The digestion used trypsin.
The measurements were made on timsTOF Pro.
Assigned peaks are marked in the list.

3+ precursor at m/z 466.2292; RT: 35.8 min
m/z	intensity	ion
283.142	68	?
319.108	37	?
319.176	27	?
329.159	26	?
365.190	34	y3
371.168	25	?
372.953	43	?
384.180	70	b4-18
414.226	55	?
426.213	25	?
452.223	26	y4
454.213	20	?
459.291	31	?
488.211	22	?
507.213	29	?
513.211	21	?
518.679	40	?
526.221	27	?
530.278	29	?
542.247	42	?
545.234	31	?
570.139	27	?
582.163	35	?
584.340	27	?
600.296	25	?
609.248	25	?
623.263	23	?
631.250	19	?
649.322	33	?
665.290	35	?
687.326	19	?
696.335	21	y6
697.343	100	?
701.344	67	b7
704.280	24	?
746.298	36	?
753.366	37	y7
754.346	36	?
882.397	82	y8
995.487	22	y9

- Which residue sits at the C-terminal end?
  Lysine (K).

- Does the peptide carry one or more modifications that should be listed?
  No, none to report.

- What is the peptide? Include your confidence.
  #1 TDGKLEGPFSMSK, secure, 99%

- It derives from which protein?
  Matrix metalloproteinase-9 (MMP9, B5X4C7, Salmo salar), residues 512 to 524; number of other genes with the same peptide: 1.

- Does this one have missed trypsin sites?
  Yes, 1: after K4.